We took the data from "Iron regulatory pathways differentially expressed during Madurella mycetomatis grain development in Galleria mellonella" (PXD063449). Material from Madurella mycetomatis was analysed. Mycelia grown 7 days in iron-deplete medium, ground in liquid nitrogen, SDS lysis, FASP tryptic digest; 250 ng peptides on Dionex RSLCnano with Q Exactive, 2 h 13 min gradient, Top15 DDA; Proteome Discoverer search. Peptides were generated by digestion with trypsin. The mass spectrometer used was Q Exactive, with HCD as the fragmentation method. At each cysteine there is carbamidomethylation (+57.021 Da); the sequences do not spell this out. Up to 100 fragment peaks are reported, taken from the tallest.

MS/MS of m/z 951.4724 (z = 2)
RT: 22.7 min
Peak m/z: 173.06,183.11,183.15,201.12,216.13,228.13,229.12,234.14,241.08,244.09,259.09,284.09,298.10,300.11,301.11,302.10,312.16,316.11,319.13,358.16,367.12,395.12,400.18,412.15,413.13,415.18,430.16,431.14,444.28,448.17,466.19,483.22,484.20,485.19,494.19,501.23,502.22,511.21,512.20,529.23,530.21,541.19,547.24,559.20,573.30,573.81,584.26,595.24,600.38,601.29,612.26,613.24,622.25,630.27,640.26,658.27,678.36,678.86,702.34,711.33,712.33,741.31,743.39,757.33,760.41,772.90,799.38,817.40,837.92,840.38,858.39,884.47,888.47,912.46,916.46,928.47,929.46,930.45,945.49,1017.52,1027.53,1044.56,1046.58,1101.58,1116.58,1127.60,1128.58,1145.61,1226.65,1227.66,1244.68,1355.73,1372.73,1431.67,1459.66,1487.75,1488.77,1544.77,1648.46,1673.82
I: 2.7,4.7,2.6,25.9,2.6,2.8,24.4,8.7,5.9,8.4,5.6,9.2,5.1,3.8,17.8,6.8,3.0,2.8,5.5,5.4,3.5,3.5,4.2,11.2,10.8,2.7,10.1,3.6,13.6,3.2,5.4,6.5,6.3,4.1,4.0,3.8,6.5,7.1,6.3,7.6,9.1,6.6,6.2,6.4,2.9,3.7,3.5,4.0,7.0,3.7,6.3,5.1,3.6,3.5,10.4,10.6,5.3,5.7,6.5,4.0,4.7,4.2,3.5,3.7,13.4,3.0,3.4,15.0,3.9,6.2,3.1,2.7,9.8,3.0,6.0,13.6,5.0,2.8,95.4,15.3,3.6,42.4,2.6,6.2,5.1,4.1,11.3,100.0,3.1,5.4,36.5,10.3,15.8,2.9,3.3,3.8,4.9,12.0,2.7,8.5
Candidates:
1) VEEGDQVTVGQCRPLSK: 99%
PTMs: only the fixed ones
Mass error: -0.5 ppm
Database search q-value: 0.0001
Neutral mass: 1900.930 Da
Stretches of unproven order: V1-E2, P14-L15, S16-K17
Explained peaks: 173.06: int(GD), 201.12: a2, 216.13: y2-H2O, 228.13: int(QV), 229.12: b2, 234.14: y2, 241.08: int(EE-H2O), 244.09: int(DQ), 259.09: int(EE), 284.09: int(EGD-H2O), 298.10: int(EEG-H2O), 301.11: int(GDQ), 302.10: int(EGD), 316.11: int(EEG), 358.16: b3, 400.18: int(GDQV), 415.18: b4, 430.16: int(EGDQ), 431.14: int(EEGD), 444.28: y4, 502.22: int(GQCR), 512.20: b5-H2O, 530.21: b5, 573.30: y10²⁺, 600.38: y5, 630.27: a6, 640.26: b6-H2O, 658.27: b6, 678.36: y12-NH3²⁺, 743.39: y6-NH3, 757.33: b7, 760.41: y6, 772.90: y14²⁺, 840.38: b8-H2O, 858.39: b8, 888.47: y7, 928.47: y8-NH3, 945.49: y8, 1027.53: y9-NH3, 1044.56: y9, 1127.60: y10-H2O, 1128.58: y10-NH3, 1145.61: y10, 1226.65: y11-H2O, 1227.66: y11-NH3, 1244.68: y11, 1355.73: y12-NH3, 1372.73: y12, 1487.75: y13, 1544.77: y14, 1673.82: y15